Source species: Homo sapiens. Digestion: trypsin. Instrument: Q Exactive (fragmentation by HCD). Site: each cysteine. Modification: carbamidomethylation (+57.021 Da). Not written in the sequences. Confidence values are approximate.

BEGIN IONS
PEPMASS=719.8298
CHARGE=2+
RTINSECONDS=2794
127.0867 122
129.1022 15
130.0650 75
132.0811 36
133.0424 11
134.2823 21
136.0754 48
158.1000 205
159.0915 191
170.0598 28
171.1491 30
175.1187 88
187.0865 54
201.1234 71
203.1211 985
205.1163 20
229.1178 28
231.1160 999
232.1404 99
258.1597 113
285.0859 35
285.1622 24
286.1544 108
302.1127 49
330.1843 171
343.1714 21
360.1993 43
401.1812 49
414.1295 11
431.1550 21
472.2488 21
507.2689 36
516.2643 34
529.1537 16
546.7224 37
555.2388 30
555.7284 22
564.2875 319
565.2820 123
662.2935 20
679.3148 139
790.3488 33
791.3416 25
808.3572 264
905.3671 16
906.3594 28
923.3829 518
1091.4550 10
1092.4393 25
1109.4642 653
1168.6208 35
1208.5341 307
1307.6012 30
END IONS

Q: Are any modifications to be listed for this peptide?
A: No modifications to list.

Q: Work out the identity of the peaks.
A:
159.0915: imm W
175.1187: y1
203.1211: a2
231.1160: b2
232.1404: y2
258.1597: internal VW-CO
286.1544: internal VW
302.1127: internal WD
330.1843: b3
343.1714: y3-NH3
360.1993: y3
401.1812: internal VWD
431.1550: internal WDE
507.2689: y4
516.2643: b4
546.7224: y9-NH3++
555.2388: y9++
564.2875: y5
662.2935: y6-NH3
679.3148: y6
790.3488: y7-H2O
808.3572: y7
905.3671: y8-H2O
906.3594: y8-NH3
923.3829: y8
1091.4550: y9-H2O
1092.4393: y9-NH3
1109.4642: y9
1208.5341: y10
1307.6012: y11

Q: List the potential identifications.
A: MVVWDEDGFQGR
P(correct): 99%